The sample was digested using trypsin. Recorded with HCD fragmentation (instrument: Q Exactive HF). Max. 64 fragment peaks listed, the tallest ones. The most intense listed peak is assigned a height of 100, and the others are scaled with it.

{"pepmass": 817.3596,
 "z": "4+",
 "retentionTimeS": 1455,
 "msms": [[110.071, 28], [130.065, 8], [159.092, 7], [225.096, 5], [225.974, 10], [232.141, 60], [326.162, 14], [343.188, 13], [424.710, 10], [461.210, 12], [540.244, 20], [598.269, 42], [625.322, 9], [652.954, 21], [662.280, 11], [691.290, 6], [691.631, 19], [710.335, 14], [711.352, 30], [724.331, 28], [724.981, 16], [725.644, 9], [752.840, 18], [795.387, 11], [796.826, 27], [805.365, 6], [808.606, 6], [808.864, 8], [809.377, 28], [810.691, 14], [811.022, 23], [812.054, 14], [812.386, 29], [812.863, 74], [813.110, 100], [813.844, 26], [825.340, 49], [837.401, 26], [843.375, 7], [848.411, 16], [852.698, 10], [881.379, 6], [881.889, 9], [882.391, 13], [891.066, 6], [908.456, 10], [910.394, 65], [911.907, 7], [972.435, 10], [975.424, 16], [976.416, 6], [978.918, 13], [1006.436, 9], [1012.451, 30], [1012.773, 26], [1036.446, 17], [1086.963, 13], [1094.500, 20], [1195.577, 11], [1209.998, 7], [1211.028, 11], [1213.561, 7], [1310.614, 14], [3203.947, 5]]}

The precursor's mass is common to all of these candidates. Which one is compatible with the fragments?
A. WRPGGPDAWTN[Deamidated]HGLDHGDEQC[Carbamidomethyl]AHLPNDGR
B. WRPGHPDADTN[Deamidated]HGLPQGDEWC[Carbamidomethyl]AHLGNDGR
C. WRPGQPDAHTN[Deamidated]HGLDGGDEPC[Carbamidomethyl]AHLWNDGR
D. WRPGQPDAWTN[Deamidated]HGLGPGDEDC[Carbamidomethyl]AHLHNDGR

Candidate D: WRPGQPDAWTN[Deamidated]HGLGPGDEDC[Carbamidomethyl]AHLHNDGR. Matching b and y ions: 7 for A, 6 for B, 9 for C and 35 for D.

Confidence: firm
Fragment matches:
110.071 → immonium H
159.092 → immonium W
232.141 → y2
326.162 → b2-NH3
343.188 → b2
424.710 → y7²⁺
461.210 → y4
540.244 → y9²⁺
598.269 → y5
625.322 → b5
652.954 → y18³⁺
662.280 → y11²⁺
691.290 → y19³⁺
691.631 → b19³⁺
711.352 → y6
724.331 → b12²⁺
724.981 → y20³⁺
752.840 → b13²⁺
796.826 → y14²⁺
809.377 → b14²⁺
810.691 → y22³⁺
811.022 → y22³⁺ 13C
812.863 → parent-H2O⁴⁺
813.110 → parent-NH3⁴⁺
825.340 → y15²⁺
837.401 → b7
848.411 → y7
852.698 → b23³⁺
881.379 → y24³⁺
881.889 → y16²⁺
882.391 → y16²⁺ 13C
910.394 → y17²⁺
972.435 → b18²⁺
975.424 → y27³⁺
978.918 → y18²⁺
1012.451 → b27³⁺
1036.446 → y19²⁺
1086.963 → y20²⁺
1094.500 → b9
1195.577 → b10
1209.998 → b22²⁺
1310.614 → b11